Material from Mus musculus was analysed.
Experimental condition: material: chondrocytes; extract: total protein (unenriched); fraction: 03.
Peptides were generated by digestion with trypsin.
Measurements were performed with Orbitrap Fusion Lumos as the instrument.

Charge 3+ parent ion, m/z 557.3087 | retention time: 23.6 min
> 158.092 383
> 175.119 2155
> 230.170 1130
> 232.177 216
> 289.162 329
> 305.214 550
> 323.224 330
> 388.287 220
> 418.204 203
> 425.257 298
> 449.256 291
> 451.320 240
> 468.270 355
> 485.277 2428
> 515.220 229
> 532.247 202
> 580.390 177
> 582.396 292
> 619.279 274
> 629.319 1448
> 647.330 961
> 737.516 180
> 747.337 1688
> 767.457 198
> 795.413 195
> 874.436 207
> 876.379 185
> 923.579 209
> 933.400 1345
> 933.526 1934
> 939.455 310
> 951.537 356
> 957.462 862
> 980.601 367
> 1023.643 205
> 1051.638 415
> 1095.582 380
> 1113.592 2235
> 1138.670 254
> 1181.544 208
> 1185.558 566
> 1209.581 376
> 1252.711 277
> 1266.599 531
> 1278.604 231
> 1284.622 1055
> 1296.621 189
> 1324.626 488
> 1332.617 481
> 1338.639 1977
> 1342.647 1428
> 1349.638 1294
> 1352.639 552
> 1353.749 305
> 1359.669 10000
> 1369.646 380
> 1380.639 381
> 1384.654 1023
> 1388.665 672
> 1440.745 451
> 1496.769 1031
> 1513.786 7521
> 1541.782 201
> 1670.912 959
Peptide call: (tmtpro)-K(tmtpro)GEGASNQN(deam)R
Posterior probability: 70%
Also possible: (tmtpro)-K(tmtpro)GEGASNQ(deam)NR - 20%
Protein: Ribosome-binding protein 1 (Rrbp1, Q99PL5) | Location: 732-741 | Species: Mus musculus
Annotated peaks for the first candidate:
175.12: y1
418.20: y3
532.25: y4
619.28: y5
747.34: y7
876.38: y8
933.40: y9
737.52: b1
923.58: b3
980.60: b4
1051.64: b5
1138.67: b6
1252.71: b7
158.09: y1-NH3
515.22: y4-NH3
1023.64: a5
305.21: whole tag